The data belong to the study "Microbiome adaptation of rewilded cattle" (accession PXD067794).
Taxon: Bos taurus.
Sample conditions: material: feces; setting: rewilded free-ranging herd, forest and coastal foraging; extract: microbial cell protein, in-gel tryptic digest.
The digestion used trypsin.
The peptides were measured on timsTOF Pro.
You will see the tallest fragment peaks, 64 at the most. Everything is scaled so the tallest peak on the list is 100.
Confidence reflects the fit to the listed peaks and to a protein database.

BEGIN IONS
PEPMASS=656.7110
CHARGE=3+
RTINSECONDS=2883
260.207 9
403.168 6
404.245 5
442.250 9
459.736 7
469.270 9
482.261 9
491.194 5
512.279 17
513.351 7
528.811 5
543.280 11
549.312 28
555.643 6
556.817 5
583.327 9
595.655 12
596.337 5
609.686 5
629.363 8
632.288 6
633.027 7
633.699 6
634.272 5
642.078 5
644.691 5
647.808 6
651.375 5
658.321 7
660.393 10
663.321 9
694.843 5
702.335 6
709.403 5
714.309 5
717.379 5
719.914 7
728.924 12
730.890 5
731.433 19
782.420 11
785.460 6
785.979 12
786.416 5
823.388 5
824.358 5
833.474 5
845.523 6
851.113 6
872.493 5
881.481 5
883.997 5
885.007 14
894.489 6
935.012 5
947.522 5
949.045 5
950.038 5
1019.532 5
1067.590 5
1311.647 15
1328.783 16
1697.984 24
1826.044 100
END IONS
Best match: AAGAQIQGAKEVLASDLVVK
Confidence: strong, 90%
Competing matches: none in contention
Monoisotopic mass: 1967.1051 Da; Error: +3.1 ppm; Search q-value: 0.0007; Source protein: NAD(P) transhydrogenase, mitochondrial (NNT, P11024); Organism: Bos taurus
Fragment annotation:
1826.044: y18
1697.984: y16
731.433: y7
512.279: b6
1328.783: y13
885.007: y17²⁺
728.924: y14²⁺
660.393: y6
719.914: y14-H2O²⁺
785.460: y15²⁺
949.045: y19²⁺